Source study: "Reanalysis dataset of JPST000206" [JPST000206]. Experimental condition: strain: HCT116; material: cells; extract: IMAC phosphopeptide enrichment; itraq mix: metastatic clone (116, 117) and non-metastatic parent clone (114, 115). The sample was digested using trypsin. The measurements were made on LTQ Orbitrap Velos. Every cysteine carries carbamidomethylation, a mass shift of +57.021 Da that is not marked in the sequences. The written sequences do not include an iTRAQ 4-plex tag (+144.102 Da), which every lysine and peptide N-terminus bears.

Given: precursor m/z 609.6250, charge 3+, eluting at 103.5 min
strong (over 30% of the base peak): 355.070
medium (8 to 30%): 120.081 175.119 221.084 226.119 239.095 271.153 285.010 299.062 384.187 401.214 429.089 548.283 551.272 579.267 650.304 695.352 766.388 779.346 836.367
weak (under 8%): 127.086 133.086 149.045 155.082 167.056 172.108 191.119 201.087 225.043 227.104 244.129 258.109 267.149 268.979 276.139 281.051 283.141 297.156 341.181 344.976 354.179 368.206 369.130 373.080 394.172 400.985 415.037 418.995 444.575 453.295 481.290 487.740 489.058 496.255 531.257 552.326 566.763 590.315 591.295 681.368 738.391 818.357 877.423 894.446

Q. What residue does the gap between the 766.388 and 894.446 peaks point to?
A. The observed gap, 128.058, agrees with the residue mass of glutamine (Q), 128.059.

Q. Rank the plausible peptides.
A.
  GS(+79.97)PLAEGPQAFFPER | 99%

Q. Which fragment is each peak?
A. 120.081 [imm. F], 127.086 [internal-GP-CO], 155.082 [internal-GP], 175.119 [y1], 201.087 [internal-AE], 226.119 [internal-PQ], 227.104 [internal-PE], 258.109 [internal-AEG], 271.153 [b2-H3PO4], 283.141 [internal-GPQ], 297.156 [internal-PQA], 354.179 [internal-GPQA], 368.206 [b3-H3PO4], 369.130 [b2], 384.187 [y3-NH3], 401.214 [y3], 481.290 [b4-H3PO4], 487.740 [y8-NH3++], 496.255 [y8++], 531.257 [y4-NH3], 548.283 [y4], 551.272 [a4], 552.326 [b5-H3PO4], 579.267 [b4], 591.295 [internal-PQAFF], 650.304 [b5], 695.352 [y5], 738.391 [b7-H3PO4], 766.388 [y6], 779.346 [b6], 818.357 [b7-H2O], 836.367 [b7], 877.423 [y7-NH3], 894.446 [y7]

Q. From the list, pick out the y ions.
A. y1, y3, y4, y5, y6, y7 and y8.